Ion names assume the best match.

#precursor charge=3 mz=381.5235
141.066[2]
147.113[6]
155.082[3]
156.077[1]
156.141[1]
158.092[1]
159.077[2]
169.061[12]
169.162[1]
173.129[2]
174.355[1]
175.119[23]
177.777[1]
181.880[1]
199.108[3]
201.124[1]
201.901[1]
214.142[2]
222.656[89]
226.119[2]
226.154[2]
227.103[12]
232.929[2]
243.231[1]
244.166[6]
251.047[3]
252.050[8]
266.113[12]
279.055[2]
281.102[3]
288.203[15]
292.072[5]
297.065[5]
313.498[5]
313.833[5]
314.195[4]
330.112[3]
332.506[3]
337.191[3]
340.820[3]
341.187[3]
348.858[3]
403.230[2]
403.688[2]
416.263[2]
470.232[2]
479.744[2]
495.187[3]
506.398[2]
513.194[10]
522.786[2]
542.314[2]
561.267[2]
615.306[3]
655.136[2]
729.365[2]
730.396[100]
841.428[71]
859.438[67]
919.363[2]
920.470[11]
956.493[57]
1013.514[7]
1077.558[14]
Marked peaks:
730.396  y6
222.656  y3++
841.428  y7-H2O
859.438  y7
956.493  y8
175.119  y1
169.061  b2-H2O
266.113  b3-H2O
227.103  int PE
513.194  int PEGND
1013.514  y9
314.195  y2-NH3
337.191  y5++
155.082  int GP
199.108  int PE-CO
159.077  a2
470.232  y8-NH3++
214.142  y3-NH3++
158.092  y1-NH3
Peptide: EGPEGNDIRR
Assignment confidence: 99%
Elemental formula: C45H75N17O18 | Precursor error: +0.9 ppm | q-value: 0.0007 | Taxon: Mus musculus

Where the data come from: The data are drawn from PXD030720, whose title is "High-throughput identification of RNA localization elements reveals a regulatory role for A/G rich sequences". The sample comes from Mus musculus. Sample details: material: RNA pull-down eluate from differentiated neuronal cell lysate; extract: desthiobiotinylated RNA affinity purification. Digestion was done with trypsin. Instrument for these spectra: Q Exactive HF. Fragment peaks have been charge-reduced to 1+ wherever their charge could be determined.